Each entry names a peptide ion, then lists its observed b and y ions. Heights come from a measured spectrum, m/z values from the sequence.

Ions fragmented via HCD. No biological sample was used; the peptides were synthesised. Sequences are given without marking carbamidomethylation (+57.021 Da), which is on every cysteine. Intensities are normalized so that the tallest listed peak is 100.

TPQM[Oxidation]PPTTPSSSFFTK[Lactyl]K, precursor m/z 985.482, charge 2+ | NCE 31
147.113 | 13 = y1
199.108 | 14 = b2
327.166 | 45 = b3
347.229 | 30 = y2
448.277 | 20 = y3
474.202 | 100 = b4
571.254 | 4 = b5
595.345 | 9 = y4
601.309 | 1 = y10(2+)
668.307 | 5 = b6
700.359 | 9 = y12(2+)
742.413 | 10 = y5
748.885 | 88 = y13(2+)
769.355 | 5 = b7
822.403 | 5 = y14(2+)
829.445 | 5 = y6
870.403 | 7 = b8
912.430 | 1 = b16(2+)
916.477 | 5 = y7
934.959 | 5 = y16(2+)
967.455 | 1 = b9
1003.509 | 3 = y8
1054.487 | 1 = b10
1100.562 | 45 = y9
1201.610 | 11 = y10
1228.551 | 1 = b12
1302.658 | 6 = y11
1399.710 | 24 = y12
1496.763 | 87 = y13
1623.736 | 1 = b15
1643.799 | 2 = y14

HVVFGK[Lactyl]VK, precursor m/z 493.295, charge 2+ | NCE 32
147.113 | 100 = y1
237.135 | 98 = b2
246.181 | 8 = y2
336.203 | 19 = b3
370.708 | 8 = b6(2+)
420.242 | 7 = b7(2+)
446.297 | 5 = y3
483.271 | 4 = b4
503.319 | 14 = y4
540.293 | 17 = b5
650.387 | 34 = y5
740.409 | 15 = b6
749.456 | 99 = y6
839.477 | 16 = b7
848.524 | 33 = y7

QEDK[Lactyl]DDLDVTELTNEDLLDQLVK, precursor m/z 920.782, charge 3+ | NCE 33
147.113 | 53 = y1
246.181 | 41 = y2
258.108 | 15 = b2
359.265 | 27 = y3
373.135 | 27 = b3
402.156 | 7 = b6(2+)
458.698 | 14 = b7(2+)
487.324 | 57 = y4
516.212 | 13 = b8(2+)
565.746 | 10 = b9(2+)
573.251 | 27 = b4
602.351 | 78 = y5
616.270 | 12 = b10(2+)
688.278 | 17 = b5
715.435 | 56 = y6
803.305 | 47 = b6
828.519 | 43 = y7
916.389 | 34 = b7
943.546 | 63 = y8
1031.416 | 100 = b8
1072.589 | 42 = y9
1130.485 | 31 = b9
1186.631 | 71 = y10
1231.532 | 7 = b10
1287.679 | 80 = y11
1360.575 | 14 = b11
1400.763 | 22 = y12
1529.806 | 12 = y13
1630.853 | 7 = y14

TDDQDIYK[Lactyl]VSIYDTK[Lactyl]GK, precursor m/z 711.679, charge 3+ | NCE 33
147.113 | 19 = y1
204.134 | 14 = y2
217.082 | 16 = b2
332.109 | 10 = b3
404.250 | 24 = y3
460.167 | 6 = b4
505.298 | 38 = y4
575.194 | 27 = b5
620.325 | 40 = y5
688.278 | 31 = b6
783.388 | 100 = y6
851.342 | 27 = b7
896.472 | 28 = y7
983.504 | 72 = y8
1051.458 | 8 = b8
1082.573 | 30 = y9

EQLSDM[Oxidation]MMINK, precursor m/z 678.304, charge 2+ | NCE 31
147.113 | 49 = y1
258.108 | 86 = b2
261.156 | 100 = y2
371.193 | 9 = b3
374.240 | 56 = y3
392.182 | 5 = y6(2+)
449.695 | 5 = y7(2+)
458.225 | 3 = b4
493.211 | 1 = y8(2+)
505.280 | 38 = y4
549.753 | 3 = y9(2+)
573.251 | 1 = b5
636.321 | 24 = y5
720.287 | 2 = b6
783.356 | 32 = y6
851.327 | 2 = b7
898.383 | 24 = y7
982.368 | 2 = b8
985.415 | 83 = y8
1095.452 | 1 = b9
1098.499 | 34 = y9

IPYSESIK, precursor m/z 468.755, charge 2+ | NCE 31
147.113 | 25 = y1
211.144 | 10 = b2
260.197 | 3 = y2
347.229 | 10 = y3
374.207 | 2 = b3
412.213 | 100 = y7(2+)
461.239 | 12 = b4
476.271 | 5 = y4
563.304 | 27 = y5
590.282 | 1 = b5
677.314 | 4 = b6
726.367 | 41 = y6
823.420 | 50 = y7

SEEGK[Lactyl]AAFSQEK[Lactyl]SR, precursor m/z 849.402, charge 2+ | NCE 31
175.119 | 3 = y1
217.082 | 8 = b2
262.151 | 3 = y2
346.124 | 4 = b3
403.146 | 2 = b4
462.267 | 2 = y3
591.310 | 3 = y4
603.262 | 2 = b5
674.299 | 2 = b6
719.368 | 3 = y5
741.365 | 1 = y12(2+)
745.336 | 2 = b7
806.400 | 100 = y6
953.469 | 16 = y7
979.437 | 1 = b9
1024.506 | 22 = y8
1095.543 | 23 = y9
1295.659 | 2 = y10
1352.680 | 4 = y11
1481.723 | 1 = y12

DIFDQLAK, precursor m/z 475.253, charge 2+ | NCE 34
147.113 | 11 = y1
218.150 | 23 = y2
229.118 | 23 = b2
331.234 | 19 = y3
459.293 | 19 = y4
574.320 | 37 = y5
721.388 | 100 = y6

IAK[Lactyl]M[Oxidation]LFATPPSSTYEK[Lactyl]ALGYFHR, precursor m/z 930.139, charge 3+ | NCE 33
175.119 | 17 = y1
185.128 | 3 = b2
312.178 | 7 = y2
385.245 | 29 = b3
459.246 | 11 = y3
532.280 | 15 = b4
532.288 | 15 = y8(2+)
622.310 | 7 = y4
645.364 | 4 = b5
679.331 | 37 = y5
792.415 | 26 = y6
815.897 | 1 = y13(2+)
863.452 | 29 = y7
912.949 | 100 = y15(2+)
963.473 | 9 = y16(2+)
963.482 | 9 = b16(2+)
1063.568 | 20 = y8
1072.526 | 2 = y18(2+)
1192.611 | 16 = y9
1355.674 | 12 = y10
1456.722 | 11 = y11
1543.754 | 6 = y12
1630.786 | 6 = y13
1727.839 | 15 = y14
1824.891 | 10 = y15

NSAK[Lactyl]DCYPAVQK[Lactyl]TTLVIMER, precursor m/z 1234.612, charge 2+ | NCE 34
175.119 | 25 = y1
202.082 | 10 = b2
273.119 | 8 = b3
435.202 | 10 = y3
473.235 | 8 = b4
548.286 | 17 = y4
588.262 | 6 = b5
647.354 | 14 = y5
861.486 | 7 = y7
962.534 | 14 = y8
1162.650 | 16 = y9
1290.709 | 29 = y10
1389.777 | 7 = y11
1557.867 | 100 = y13
1720.930 | 7 = y14

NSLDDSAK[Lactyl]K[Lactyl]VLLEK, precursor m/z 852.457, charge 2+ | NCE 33
147.113 | 100 = y1
202.082 | 23 = b2
276.155 | 26 = y2
315.166 | 22 = b3
389.239 | 20 = y3
502.324 | 15 = y4
601.392 | 11 = y5
801.508 | 9 = y6

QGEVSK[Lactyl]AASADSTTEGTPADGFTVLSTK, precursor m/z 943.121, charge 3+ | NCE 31
147.113 | 40 = y1
248.160 | 13 = y2
315.130 | 38 = b3
335.193 | 22 = y3
386.695 | 1 = b7(2+)
414.198 | 37 = b4
448.277 | 28 = y4
465.730 | 7 = b9(2+)
501.249 | 29 = b10(2+)
547.345 | 7 = y5
558.762 | 8 = b11(2+)
568.303 | 60 = y11(2+)
602.278 | 32 = b12(2+)
618.827 | 7 = y12(2+)
648.393 | 18 = y6
703.326 | 21 = b14(2+)
762.383 | 29 = y15(2+)
772.384 | 14 = b7
796.358 | 16 = b16(2+)
843.421 | 25 = b8
852.483 | 11 = y8
913.936 | 3 = y18(2+)
930.453 | 4 = b9
967.509 | 26 = y9
988.440 | 8 = b20(2+)
1016.951 | 2 = b21(2+)
1038.547 | 24 = y10
1135.599 | 100 = y11
1236.647 | 23 = y12
1293.668 | 17 = y13
1405.644 | 2 = b14
1422.711 | 4 = y14
1523.759 | 1 = y15
1789.809 | 1 = b18